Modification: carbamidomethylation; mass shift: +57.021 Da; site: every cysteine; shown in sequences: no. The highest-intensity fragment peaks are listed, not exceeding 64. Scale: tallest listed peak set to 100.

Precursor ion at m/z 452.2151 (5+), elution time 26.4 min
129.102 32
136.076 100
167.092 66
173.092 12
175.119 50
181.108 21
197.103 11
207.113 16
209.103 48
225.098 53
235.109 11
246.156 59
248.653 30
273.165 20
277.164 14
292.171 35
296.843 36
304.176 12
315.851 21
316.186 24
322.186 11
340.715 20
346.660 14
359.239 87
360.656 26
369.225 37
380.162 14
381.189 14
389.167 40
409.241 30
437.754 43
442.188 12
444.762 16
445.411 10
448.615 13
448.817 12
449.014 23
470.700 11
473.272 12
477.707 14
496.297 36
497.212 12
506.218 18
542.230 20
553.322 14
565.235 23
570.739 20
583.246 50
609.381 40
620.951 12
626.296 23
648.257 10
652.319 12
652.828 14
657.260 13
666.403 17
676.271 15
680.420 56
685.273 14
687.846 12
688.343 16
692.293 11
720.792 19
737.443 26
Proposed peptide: unidentified
Neutral mass: 2256.039 Da

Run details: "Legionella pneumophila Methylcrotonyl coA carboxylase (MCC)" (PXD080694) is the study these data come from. The study's record names Legionella pneumophila subsp. pneumophila and Legionella pneumophila subsp. pneumophila str. Philadelphia 1. Sample conditions: strain: Philadelphia 1 (ATCC 33152); extract: StrepXT affinity purification, SDS-PAGE gel band. The peptides result from digestion with trypsin. For these measurements the instrument was Orbitrap Exploris 240.